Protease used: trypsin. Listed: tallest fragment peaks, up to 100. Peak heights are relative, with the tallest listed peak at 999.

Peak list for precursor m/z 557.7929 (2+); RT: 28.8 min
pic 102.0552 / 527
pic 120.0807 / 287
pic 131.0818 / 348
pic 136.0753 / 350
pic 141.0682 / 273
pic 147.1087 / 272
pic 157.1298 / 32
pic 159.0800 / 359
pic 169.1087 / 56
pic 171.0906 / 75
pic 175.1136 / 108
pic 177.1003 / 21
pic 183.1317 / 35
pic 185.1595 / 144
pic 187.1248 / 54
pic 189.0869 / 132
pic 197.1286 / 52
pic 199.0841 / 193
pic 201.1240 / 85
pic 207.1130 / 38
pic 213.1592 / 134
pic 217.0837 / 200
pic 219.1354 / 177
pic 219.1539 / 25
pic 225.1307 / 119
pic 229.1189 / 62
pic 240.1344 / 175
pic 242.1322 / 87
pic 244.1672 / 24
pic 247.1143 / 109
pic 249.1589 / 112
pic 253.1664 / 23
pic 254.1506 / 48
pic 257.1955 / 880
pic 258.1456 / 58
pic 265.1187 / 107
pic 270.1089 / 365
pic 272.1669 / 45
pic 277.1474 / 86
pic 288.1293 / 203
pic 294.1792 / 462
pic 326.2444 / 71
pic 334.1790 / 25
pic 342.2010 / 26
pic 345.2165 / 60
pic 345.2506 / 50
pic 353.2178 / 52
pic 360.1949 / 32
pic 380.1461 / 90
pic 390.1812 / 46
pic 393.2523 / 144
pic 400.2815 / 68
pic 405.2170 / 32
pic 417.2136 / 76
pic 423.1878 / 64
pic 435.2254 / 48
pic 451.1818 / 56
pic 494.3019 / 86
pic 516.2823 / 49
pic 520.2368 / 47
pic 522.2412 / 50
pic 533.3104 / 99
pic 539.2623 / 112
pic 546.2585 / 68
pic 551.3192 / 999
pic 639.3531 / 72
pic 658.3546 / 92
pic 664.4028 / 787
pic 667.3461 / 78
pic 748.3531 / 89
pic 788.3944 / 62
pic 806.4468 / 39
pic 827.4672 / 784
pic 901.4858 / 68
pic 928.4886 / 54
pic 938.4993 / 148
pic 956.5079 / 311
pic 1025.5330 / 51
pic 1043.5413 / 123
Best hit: ASEYIGTVFK
Certainty: high
Modified residues: none; Calculated monoisotopic mass: 1113.5706 Da; Error: +0.6 ppm; Backbone bonds with an ion: 8 of 9; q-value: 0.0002; Precursor neutral mass: 1113.571 Da
Ions assigned:
y5 551.3192
y6 664.4028
y7 827.4672
E immonium 102.0552
y2 294.1792
b3-H2O 270.1089
Y immonium 136.0753
a2 131.0818
y8 956.5079
F immonium 120.0807
b2-H2O 141.0682
internal SE 217.0837
internal GTV-H2O 240.1344
y8-H2O 938.4993
y3 393.2523
internal SE-CO 189.0869
y9 1043.5413
y5-H2O 533.3104
internal SEY 380.1461
y4 494.3019
internal TV 201.1240
b5-H2O 546.2585
a4 423.1878
internal GTV 258.1456
b4 451.1818
y9-H2O 1025.5330
internal YIGT 435.2254
internal YIG 334.1790